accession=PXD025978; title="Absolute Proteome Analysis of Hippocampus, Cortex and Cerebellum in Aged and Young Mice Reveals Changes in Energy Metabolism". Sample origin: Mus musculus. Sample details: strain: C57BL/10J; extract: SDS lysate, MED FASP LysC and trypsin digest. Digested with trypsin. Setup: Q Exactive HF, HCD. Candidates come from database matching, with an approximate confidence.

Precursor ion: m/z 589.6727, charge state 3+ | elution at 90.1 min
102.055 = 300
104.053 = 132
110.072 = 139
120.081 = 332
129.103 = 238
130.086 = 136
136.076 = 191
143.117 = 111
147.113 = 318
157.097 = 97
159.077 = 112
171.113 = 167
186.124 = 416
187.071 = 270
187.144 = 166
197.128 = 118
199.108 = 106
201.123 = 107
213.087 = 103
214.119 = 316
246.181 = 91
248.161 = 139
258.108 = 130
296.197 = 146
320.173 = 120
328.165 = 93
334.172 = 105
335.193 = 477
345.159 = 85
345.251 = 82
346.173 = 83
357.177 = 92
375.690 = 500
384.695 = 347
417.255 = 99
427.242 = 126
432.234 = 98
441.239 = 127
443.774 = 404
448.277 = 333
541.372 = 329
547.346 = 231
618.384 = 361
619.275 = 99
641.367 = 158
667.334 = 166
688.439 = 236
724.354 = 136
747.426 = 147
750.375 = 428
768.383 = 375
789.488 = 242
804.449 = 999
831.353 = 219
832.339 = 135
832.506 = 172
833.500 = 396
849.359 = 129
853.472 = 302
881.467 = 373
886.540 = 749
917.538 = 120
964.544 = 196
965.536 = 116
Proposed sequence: HREMLTLPTFPVVVK [0.99]
Molecular formula: C82H135N21O20S
Calculated monoisotopic mass: 1765.9913 Da
Mass error: +2.8 ppm
Backbone bonds with an ion: 9 of 14
Protein match: Synapsin-2 (Syn2, Q64332)
Observed mass: 1765.996 Da
Cleavage: one end was not made by the enzyme
Order taken from the database: H1-L5, P11-V12
Explained peaks: 102.055: imm(E); 104.053: imm(M); 110.072: imm(H); 120.081: imm(F); 129.103: y1-H2O; 130.086: y1-NH3; 147.113: y1; 246.181: y2; 296.197: int(PVV); 334.172: b5 2+; 345.251: y3; 375.690: b6-H2O 2+; 384.695: b6 2+; 432.234: b7-H2O 2+; 441.239: b7 2+; 443.774: y8 2+; 541.372: y5; 641.367: int(PTFPVV); 667.334: b5; 688.439: y6; 750.375: b6-H2O; 768.383: b6; 789.488: y7; 853.472: a7; 881.467: b7; 886.540: y8